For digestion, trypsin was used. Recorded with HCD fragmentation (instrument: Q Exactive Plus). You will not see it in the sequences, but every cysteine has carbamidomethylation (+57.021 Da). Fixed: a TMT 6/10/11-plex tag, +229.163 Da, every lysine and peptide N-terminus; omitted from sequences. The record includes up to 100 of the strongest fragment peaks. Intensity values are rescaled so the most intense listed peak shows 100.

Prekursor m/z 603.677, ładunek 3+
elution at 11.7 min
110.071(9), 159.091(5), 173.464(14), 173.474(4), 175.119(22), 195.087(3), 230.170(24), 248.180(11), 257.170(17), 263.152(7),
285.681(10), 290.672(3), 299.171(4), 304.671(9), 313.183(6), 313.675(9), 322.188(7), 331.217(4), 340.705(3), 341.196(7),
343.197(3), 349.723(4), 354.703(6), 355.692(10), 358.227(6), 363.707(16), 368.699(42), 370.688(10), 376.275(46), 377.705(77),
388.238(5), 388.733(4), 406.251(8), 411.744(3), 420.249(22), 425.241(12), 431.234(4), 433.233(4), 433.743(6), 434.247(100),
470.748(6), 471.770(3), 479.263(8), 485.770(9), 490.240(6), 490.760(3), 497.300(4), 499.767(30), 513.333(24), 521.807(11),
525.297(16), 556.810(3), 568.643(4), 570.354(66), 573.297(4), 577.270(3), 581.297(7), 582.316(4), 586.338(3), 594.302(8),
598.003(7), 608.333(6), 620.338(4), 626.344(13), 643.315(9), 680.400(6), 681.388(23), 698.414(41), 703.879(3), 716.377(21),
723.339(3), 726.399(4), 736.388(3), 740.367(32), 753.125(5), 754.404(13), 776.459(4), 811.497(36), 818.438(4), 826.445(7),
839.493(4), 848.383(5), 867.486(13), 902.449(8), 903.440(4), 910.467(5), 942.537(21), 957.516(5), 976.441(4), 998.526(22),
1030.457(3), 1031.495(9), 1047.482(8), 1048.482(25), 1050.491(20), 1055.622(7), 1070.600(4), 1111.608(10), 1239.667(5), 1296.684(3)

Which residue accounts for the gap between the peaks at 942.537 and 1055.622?
The spacing comes out at 113.085. That corresponds to leucine or isoleucine (L/I), residue mass 113.084.

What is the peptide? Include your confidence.
TGHTQLMLQGHK (confidence 99%)

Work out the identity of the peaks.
{"376.28": "y1", "513.33": "y2", "257.17": "y2 2+", "570.35": "y3", "285.68": "y3 2+", "698.41": "y4", "811.50": "y5", "406.25": "y5 2+", "942.54": "y6", "471.77": "y6 2+", "1055.62": "y7", "331.22": "b1", "388.24": "b2", "525.30": "b3", "263.15": "b3 2+", "626.34": "b4", "313.68": "b4 2+", "754.40": "b5", "377.71": "b5 2+", "867.49": "b6", "434.25": "b6 2+", "998.53": "b7", "499.77": "b7 2+", "1111.61": "b8", "1239.67": "b9", "620.34": "b9 2+", "1296.68": "b10", "680.40": "y4-H2O", "681.39": "y4-NH3", "341.20": "y4-NH3 2+", "608.33": "b4-H2O", "304.67": "b4-H2O 2+", "736.39": "b5-H2O", "368.70": "b5-H2O 2+", "425.24": "b6-H2O 2+", "490.76": "b7-H2O 2+", "497.30": "a3", "839.49": "a6", "598.00": "parent-NH3 3+", "195.09": "internal GH", "299.17": "internal LQG", "343.20": "internal TQL", "110.07": "imm(H)", "230.17": "whole tag"}
Apparently also in the isolation window: QQTEWER, 2+, precursor 603.31. Ions: y1 175.12, y3 490.24, b4 716.38, y6 848.38, b5 902.45, b6 1031.50